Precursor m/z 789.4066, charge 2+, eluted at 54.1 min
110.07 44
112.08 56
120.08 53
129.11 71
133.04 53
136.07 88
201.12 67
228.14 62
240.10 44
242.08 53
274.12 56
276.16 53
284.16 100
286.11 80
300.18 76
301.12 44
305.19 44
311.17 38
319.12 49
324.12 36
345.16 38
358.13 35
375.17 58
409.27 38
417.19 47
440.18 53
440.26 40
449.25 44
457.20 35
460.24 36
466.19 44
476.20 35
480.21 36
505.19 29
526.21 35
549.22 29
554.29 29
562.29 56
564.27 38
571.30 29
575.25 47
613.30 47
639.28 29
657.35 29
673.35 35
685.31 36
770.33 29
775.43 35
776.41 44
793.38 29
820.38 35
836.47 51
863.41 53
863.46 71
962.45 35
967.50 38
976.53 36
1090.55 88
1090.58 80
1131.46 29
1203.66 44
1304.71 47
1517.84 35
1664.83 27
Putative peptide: LC(cam)TLNLSC(cam)NLITR
Certainty: 0.99
Molecular formula: C65H116N20O21S2
Calculated mass: 1576.8065 Da
Error: -5.0 ppm
Intensity explained: 19%
Bonds covered: 8 of 12
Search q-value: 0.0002
Protein: Leucine-rich repeat and coiled-coil domain-containing protein 1 (Lrrcc1, Q69ZB0)
Measured neutral mass: 1576.799 Da
Order not shown by the fragments: L1-C2, N9-I11, T12-R13
Labelled peaks: immonium C(cam) (133.04), b2+ (274.12), y2+ (276.16), b3+ (375.17), y6+ (776.41), y7+ (863.46), b8+ (962.45), y8+ (976.53), y9+ (1090.58), y10+ (1203.66), y11+ (1304.71)

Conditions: The biological material was derived from Mus musculus. The sample: material: testis; genotype: PRSS37-EGFP knock-in heterozygous; extract: anti-GFP immunoprecipitation. The digestion used trypsin. Recorded on TripleTOF 5600.